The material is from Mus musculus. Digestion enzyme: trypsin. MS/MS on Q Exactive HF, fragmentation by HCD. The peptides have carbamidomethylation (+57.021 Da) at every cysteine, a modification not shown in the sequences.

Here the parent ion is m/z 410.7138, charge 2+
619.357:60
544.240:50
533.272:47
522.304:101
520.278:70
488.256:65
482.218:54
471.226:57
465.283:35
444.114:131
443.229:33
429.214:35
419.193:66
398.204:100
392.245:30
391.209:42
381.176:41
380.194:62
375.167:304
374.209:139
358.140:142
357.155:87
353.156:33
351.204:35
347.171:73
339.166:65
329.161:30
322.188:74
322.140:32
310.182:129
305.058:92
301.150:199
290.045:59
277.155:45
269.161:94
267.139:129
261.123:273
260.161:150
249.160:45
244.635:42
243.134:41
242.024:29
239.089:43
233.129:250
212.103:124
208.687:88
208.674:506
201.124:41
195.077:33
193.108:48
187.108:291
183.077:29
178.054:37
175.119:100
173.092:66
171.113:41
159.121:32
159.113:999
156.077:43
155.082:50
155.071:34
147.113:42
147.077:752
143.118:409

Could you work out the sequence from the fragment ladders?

For precursor m/z 410.7138 and charge 2+: neutral mass 819.413 Da.

From a start of water plus a proton (19.018), the y ions read from the C-terminal end:
y1 147.077: +128.059 = Q
y2 260.161: +113.084 = L/I
y4 520.278: +260.117 = possibly L/I + M(+15.99), or P + Y
MH+ minus the last y ion: 300.14 = a stretch of undetermined residues

b series, N-terminal residue first, counted from a proton (1.007):
b2 187.108: +186.101 = possibly S + V
b3 301.150: +114.042 = N
b4 398.204: +97.054 = P
Remaining mass between the last b ion and MH+ - H2O: 404.21 = a stretch of undetermined residues

Joining the ladders at b 398.204 and y 260.161: 163.06 = Y

Sequence with mass gaps: [186.101 Da]NPYLQ. Leu and Ile weigh the same, so both are written L.

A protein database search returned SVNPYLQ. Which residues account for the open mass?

The gap of 186.101 is SV, calculated 186.100.
Its calculated mass is 819.413 Da, and the precursor gives 819.413.

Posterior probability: 0.95
Assigned peaks: 147.077 = y1, 159.113 = a2, 187.108 = b2, 243.134 = y2-NH3, 260.161 = y2, 301.150 = b3, 374.209 = internal PYL, 375.167 = internal NPY, 380.194 = b4-H2O, 381.176 = b4-NH3, 398.204 = b4, 520.278 = y4, 544.240 = b5-NH3